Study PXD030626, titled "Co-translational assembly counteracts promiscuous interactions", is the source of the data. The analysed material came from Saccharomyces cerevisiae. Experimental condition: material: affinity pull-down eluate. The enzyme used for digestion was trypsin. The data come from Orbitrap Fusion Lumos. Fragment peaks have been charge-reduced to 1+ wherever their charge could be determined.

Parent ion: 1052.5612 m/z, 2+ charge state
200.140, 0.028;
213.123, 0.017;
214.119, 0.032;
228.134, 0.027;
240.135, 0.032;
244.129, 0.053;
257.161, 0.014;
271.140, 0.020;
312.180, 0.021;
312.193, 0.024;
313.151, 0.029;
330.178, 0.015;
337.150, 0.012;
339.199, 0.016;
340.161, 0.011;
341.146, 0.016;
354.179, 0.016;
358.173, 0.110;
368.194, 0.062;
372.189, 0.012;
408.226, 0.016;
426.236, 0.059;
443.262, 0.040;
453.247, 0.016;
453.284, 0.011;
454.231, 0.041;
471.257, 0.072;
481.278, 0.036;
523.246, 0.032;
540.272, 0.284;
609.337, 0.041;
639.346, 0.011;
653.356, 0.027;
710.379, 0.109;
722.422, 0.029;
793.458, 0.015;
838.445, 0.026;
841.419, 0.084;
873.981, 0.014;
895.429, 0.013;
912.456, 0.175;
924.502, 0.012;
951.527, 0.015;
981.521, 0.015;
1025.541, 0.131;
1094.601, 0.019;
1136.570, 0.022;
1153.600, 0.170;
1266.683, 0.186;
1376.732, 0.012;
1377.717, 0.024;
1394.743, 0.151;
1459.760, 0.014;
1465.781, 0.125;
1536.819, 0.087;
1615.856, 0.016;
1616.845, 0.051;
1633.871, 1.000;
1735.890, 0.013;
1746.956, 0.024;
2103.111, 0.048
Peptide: SGVNLPAAQLQIAMGIPMHR
ID confidence: 0.99
Mods: none; Elemental formula: C91H154N28O25S2; Calculated monoisotopic mass: 2103.1081 Da; Mass error: -0.1 ppm; Share of listed intensity explained: 89%; Backbone bonds with an ion: 15 of 19; Order not fixed by the main ion series: S1-V3, P17-M18, H19-R20
Peak assignments:
200.14 → internal NL-CO
214.12 → internal VN
228.13 → internal NL
240.14 → internal PAA
244.13 → b3
271.14 → internal GVN
312.18 → y2
330.18 → a4
340.16 → b4-H2O
341.15 → b4-NH3
358.17 → b4
368.19 → internal PAAQ
443.26 → a5
453.25 → b5-H2O
454.23 → b5-NH3
471.26 → b5
481.28 → internal PAAQL
523.25 → y4-NH3
540.27 → y4
609.34 → internal PAAQLQ
639.35 → b7
653.36 → y5
710.38 → b8
838.45 → b9
841.42 → y7
873.98 → y16++
895.43 → y8-NH3
912.46 → y8
951.53 → b10
1025.54 → y9
1136.57 → y10-NH3
1153.60 → y10
1266.68 → y11
1376.73 → b14-H2O
1377.72 → b14-NH3
1394.74 → b14
1465.78 → y13
1536.82 → y14
1616.85 → y15-NH3
1633.87 → y15
1746.96 → y16